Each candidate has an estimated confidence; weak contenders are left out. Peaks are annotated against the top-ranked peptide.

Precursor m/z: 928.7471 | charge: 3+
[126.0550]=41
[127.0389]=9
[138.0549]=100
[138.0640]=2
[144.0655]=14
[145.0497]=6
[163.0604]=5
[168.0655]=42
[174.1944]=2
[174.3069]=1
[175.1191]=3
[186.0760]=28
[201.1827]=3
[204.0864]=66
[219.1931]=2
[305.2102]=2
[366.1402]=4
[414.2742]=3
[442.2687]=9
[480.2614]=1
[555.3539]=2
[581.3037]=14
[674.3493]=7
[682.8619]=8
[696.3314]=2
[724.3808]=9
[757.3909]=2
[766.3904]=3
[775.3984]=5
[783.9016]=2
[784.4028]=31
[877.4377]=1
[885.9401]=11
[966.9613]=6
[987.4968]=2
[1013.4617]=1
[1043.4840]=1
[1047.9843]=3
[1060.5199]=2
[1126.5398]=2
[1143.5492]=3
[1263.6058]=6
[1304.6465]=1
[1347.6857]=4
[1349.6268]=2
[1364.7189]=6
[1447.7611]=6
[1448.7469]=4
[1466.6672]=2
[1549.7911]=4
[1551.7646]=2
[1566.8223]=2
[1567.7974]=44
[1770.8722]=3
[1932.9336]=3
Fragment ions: 175.1191 is y1, 480.2614 is y4, 581.3037 is y5, 696.3314 is y6, 442.2687 is b1, 555.3539 is b2, 414.2742 is a1, 138.0549 is HexNAc fragment, 144.0655 is HexNAc fragment, 168.0655 is HexNAc-2H2O, 186.0760 is HexNAc-H2O, 204.0864 is HexNAc, 366.1402 is HexHexNAc, 682.8619 is Y0++, 784.4028 is Y1++, 885.9401 is Y2++, 966.9613 is Y3++, 1047.9843 is Y4++, 1364.7189 is Y0, 1567.7974 is Y1, 1770.8722 is Y2, 1932.9336 is Y3, 305.2102 is intact tag
Possible peptides: {"[+304.2054]-HLN[+1419.5022]DTFSAR": 0.90}
Chemical formula: C106[13C]7H182N21[15N]O58
Error: +0.8 ppm
Explained intensity: 74%
Cleavages seen: 6 of 8
Neutral mass: 2783.219 Da
Order not shown by the fragments: F6-A8

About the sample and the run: Sample origin: Bos taurus. The study examines how infection with the liver fluke Fasciola gigantica changes the serum proteome of water buffaloes, in search of diagnostic biomarkers. Infected and mock-infected buffaloes were sampled at 3, 42 and 70 days post-infection, and pooled serum samples were compared by iTRAQ 8-plex labelling. Selected proteins were then validated by PRM. Recorded for this sample: material: serum; extract: abundant protein depletion (ProteoMiner), tryptic peptides. The peptides result from digestion with trypsin. Mass spectrometer: LTQ Orbitrap. Fragmentation method: HCD.